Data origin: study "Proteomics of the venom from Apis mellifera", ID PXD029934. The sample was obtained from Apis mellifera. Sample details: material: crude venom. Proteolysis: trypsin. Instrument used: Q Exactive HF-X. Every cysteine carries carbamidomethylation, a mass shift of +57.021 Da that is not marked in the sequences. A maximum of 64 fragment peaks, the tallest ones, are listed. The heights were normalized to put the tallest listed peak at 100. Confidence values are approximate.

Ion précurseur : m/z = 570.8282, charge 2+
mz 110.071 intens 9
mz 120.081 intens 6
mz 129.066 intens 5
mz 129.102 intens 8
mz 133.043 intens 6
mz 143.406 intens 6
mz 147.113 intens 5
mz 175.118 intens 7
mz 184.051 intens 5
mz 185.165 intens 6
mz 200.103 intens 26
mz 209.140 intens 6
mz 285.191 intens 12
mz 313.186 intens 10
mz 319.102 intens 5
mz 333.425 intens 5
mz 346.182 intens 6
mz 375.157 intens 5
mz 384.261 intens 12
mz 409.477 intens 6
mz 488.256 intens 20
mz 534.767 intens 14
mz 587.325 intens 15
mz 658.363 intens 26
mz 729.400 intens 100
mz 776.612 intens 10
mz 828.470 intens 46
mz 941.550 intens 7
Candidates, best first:
* GAALVAAVAAGNR (confidence 99%)
Error: +0.6 ppm; Share of listed intensity explained: 71%; Bond coverage: 9 of 12; From protein: Phosphotransferase (LOC551005, A0A7M7LLV0); Residues: 469-481; Species: Apis mellifera
Ion assignments:
| m/z | ion |
|---|---|
| 129.066 | b2 |
| 175.118 | y1 |
| 200.103 | b3 |
| 285.191 | a4 |
| 313.186 | b4 |
| 346.182 | y3 |
| 488.256 | y5 |
| 587.325 | y6 |
| 658.363 | y7 |
| 729.400 | y8 |
| 828.470 | y9 |
| 941.550 | y10 |